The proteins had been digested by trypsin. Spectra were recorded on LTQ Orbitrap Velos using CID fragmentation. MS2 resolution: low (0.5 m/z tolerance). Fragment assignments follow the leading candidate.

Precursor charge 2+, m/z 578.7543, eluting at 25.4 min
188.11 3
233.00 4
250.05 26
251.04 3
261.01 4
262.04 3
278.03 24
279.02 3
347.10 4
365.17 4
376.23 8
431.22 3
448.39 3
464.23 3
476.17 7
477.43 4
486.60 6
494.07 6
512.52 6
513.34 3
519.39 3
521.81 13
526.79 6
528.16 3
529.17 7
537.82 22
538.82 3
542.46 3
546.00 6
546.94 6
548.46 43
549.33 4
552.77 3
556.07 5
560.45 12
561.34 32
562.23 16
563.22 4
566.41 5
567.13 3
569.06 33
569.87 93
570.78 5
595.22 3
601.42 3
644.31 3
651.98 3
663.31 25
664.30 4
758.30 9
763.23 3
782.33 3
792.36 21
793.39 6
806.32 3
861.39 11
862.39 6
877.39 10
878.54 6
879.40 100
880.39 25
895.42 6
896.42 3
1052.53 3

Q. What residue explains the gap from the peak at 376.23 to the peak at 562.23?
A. A difference of 186.00 is observed; it matches tryptophan (W), residue mass 186.08.

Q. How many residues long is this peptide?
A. Residue count: 9.

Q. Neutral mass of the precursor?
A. Applying (m/z − 1.00728) × 2 yields 1155.494 Da.

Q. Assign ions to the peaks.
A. 376.23 is y(3)+; 562.23 is y(4)+; 663.31 is y(5)+; 792.36 is y(6)+; 879.40 is y(7)+; 521.81 is y(8)++; 278.03 is b(2)+; 365.17 is b(3)+; 595.22 is b(5)+; 895.42 is b(7)+; 861.39 is y(7)-H2O+; 261.01 is b(2)-NH3+; 347.10 is b(3)-H2O+; 476.17 is b(4)-H2O+; 763.23 is b(6)-H2O+; 877.39 is b(7)-H2O+; 250.05 is a(2)+; 569.87 is precursor-H2O++; 563.22 is y(4)+ isotope; 664.30 is y(5)+ isotope; 793.39 is y(6)+ isotope; 878.54 is b(7)-H2O+ isotope; 880.39 is y(7)+ isotope; 896.42 is b(7)+ isotope

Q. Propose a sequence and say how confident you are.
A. NYSETWNSR
Probability: 0.99

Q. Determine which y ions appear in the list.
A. y3, y4, y5, y6, y7 and y8.

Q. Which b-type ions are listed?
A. b2, b3, b5 and b7.

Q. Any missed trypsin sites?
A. No.

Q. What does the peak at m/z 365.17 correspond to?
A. The peak at m/z 365.17 is b(3)+: the first 3 residues (NYS), charge 1+.